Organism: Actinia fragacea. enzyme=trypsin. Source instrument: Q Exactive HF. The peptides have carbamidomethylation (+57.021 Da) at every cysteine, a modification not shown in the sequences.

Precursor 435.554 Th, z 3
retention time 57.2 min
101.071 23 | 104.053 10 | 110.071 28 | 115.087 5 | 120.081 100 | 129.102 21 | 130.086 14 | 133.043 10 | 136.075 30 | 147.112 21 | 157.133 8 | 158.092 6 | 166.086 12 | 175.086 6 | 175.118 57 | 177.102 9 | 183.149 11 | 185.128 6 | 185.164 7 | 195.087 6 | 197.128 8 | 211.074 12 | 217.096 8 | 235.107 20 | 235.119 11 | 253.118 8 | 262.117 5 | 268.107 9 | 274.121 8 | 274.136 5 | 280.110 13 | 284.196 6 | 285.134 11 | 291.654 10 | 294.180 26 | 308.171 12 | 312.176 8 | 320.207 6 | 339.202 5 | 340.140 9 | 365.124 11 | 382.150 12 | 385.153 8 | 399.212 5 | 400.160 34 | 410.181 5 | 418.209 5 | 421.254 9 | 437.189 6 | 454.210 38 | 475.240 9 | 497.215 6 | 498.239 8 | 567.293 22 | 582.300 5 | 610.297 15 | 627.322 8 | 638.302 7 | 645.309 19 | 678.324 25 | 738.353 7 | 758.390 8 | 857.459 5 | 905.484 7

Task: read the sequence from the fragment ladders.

In neutral form, the 3+ precursor at m/z 435.554 has a mass of 1303.640 Da.

Starting from water plus a proton (19.018), the y series reads from the C-terminus:
y1 147.112: +128.094 = K
y2 294.180: +147.068 = F
y3 454.210: +160.030 = C(+57.02)
y4 567.293: +113.083 = L/I
y? 905.484: +338.191 = an open gap
How far from the last y ion to MH+? 399.16 = an open gap

Here is the b series, read from the N-terminus and starting from a proton (1.007):
b? 400.160: +399.153 = an open gap
b? 497.215: +97.055 = P
b? 610.297: +113.082 = L/I
b? 738.353: +128.056 = Q

The steps fix <399.153>PLQLCFK, where a mass stands for residues that they leave open. Any L could be I.

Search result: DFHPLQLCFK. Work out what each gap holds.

Gap 399.153 -> DFH (399.154)
Total: 1303.638 Da calculated, 1303.640 Da from the precursor.

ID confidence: 99%
Explained peaks: 101.071 is immonium Q; 110.071 is immonium H; 120.081 is immonium F; 129.102 is y1-H2O; 130.086 is y1-NH3; 133.043 is immonium C(cam); 147.112 is y1; 235.107 is a2; 235.119 is internal HP; 274.121 is internal LC; 285.134 is internal FH; 294.180 is y2; 339.202 is internal PLQ; 382.150 is b3-H2O; 400.160 is b3; 454.210 is y3; 497.215 is b4; 567.293 is y4; 582.300 is a5; 610.297 is b5; 678.324 is y5-NH3; 738.353 is b6; 905.484 is y7